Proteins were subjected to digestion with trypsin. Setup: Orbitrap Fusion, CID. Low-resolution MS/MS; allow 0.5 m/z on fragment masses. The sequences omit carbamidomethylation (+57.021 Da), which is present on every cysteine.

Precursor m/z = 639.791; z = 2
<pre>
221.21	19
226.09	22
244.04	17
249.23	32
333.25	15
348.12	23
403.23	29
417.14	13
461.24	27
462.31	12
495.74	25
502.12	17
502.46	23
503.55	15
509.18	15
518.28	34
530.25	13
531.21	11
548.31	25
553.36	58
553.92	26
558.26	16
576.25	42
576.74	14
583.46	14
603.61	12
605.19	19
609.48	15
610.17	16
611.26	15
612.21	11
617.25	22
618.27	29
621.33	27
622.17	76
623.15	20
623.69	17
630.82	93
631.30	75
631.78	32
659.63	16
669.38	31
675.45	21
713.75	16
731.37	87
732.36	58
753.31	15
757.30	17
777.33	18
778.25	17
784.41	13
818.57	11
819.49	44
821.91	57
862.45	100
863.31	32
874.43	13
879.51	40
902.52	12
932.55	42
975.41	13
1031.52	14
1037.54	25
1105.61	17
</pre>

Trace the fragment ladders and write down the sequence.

In neutral form, the 2+ precursor at m/z 639.791 has a mass of 1277.567 Da.

Beginning at water plus a proton (19.018), read the y ions from the C-terminus:
y ion 403.23: +384.21 = a gap of unknown composition
y ion 502.46: +99.23 = V
y ion 617.25: +114.79 = D
y ion 731.37: +114.12 = N
y ion 862.45: +131.08 = M
y ion 1105.61: +243.16 = a gap (could be D + K/Q, or E + N, or G + W, or R + S, in either order)
Gap between the last y ion and the whole peptide (MH+): 172.96 = a gap of unknown composition

For the b series, read from the N-terminus and start from a proton (1.007):
b ion 417.14: +416.13 = a gap of unknown composition
b ion 548.31: +131.17 = M
b ion 777.33: +229.02 = a gap (could be D + N, or K/Q + T, in either order)
b ion 975.41: +198.08 = a gap (could be P + T, or V + V, in either order)
Gap from the last b ion to MH+ - H2O: 285.15 = a gap (could be E + R, or V + W, in either order)

Given the precursor mass, the b ion at 975.41 and the y ion at 403.23 break bonds that are 99.06 apart: V

From these steps alone: <gap 172.96><gap 243.16>MNDVV<gap 285.15>.

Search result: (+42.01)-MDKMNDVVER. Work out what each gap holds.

Gap 172.96 -> (+42.01)-M (173.051)
Gap 243.16 -> DK (243.122)
Gap 285.15 -> ER (285.144)
Total: 1277.574 Da calculated, 1277.567 Da from the precursor.

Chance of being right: 0.99
Peak labels: 403.23 -> y3, 417.14 -> b3, 495.74 -> y8 2+, 502.46 -> y4, 530.25 -> b4-H2O, 548.31 -> b4, 553.36 -> y9 2+, 617.25 -> y5, 630.82 -> precursor-H2O 2+, 731.37 -> y6, 777.33 -> b6, 862.45 -> y7, 863.31 -> y7 isotope, 975.41 -> b8, 1105.61 -> y9